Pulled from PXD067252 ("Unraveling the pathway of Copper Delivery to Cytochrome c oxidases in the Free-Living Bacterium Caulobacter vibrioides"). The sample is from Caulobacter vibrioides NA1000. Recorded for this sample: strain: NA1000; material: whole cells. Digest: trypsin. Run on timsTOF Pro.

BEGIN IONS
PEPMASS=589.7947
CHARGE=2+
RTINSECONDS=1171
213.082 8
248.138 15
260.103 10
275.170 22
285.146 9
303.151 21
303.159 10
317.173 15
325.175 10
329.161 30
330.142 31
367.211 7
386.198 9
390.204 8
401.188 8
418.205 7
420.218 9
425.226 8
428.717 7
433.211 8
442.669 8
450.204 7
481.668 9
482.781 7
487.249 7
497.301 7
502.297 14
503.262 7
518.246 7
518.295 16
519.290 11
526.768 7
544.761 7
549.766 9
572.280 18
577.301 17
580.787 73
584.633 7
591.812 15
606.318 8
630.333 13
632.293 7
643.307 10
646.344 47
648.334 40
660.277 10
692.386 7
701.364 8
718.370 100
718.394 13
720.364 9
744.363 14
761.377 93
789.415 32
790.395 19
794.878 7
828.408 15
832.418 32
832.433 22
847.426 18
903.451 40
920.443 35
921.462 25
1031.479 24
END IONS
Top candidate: QFAADGSVQGAK, high, 99%
Calculated monoisotopic mass: 1177.5728 Da
Precursor mass error: +1.8 ppm
Explained intensity: 38%
Bonds covered: 6 of 11
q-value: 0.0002
From protein: Cation/multidrug efflux pump acrB4 (acrB4, A0A0H3C9A9)
Residues: 639-650
Species: Caulobacter vibrioides
Observed mass: 1177.575 Da
Residues the ladder does not order: Q1-F2, G6-S7, V8-Q9, G10-K12
Assigned peaks:
275.170 y3
502.297 y5
646.344 y7
761.377 y8
832.418 y9
903.451 y10
418.205 b4
386.198 y4-NH3
744.363 y8-NH3
329.161 b3-H2O
330.142 b3-NH3
401.188 b4-NH3
248.138 a2
580.787 p-H2O 2+
Probable second peptide in the scan: KSTPYAAQMAAEDAGKK, charge 3, m/z 589.63; its peaks: y5 518.295, b6 648.334, y7 718.370, b8 847.426, y9 920.443